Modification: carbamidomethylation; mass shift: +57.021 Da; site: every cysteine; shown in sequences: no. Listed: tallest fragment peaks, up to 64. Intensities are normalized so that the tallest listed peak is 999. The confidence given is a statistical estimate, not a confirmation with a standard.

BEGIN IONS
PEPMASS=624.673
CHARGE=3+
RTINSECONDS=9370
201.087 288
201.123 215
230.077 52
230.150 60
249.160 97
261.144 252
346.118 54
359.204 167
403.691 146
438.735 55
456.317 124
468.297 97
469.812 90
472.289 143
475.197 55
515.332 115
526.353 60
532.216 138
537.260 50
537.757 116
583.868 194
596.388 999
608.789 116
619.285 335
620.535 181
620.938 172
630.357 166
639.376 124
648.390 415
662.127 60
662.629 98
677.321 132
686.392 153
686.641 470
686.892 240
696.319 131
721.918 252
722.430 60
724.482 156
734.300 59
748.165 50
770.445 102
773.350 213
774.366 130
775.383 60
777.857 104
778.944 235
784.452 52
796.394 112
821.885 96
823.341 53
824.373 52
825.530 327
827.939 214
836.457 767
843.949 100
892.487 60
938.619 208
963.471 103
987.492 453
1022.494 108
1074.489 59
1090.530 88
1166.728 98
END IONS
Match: AEDNFEDIITKPPVRK
How sure: 0.99
Mods: none
Explained intensity: 42%
Cleavages seen: 10 of 15
From protein: Cytoplasmic dynein 1 light intermediate chain 1 (DYNC1LI1, Q9Y6G9)
Species: Homo sapiens
Stretches of unproven order: A1-E2, P12-K16
Identified fragments:
201.087,b2
230.077,int. DN
230.150,int. TK
456.317,int. IITK
469.812,y8 2+
526.353,y9 2+
583.868,y10 2+
596.388,y5
648.390,y11 2+
721.918,y12 2+
724.482,y6
778.944,y13 2+
825.530,y7
827.939,y14-NH3 2+
836.457,y14 2+
938.619,y8
1166.728,y10

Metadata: Sample organism: Homo sapiens. Sample details: material: cell lysate tryptic digest; method: 1D RP UHPLC-MS/MS, 480 min gradient. Digested with trypsin. Frag. method: HCD.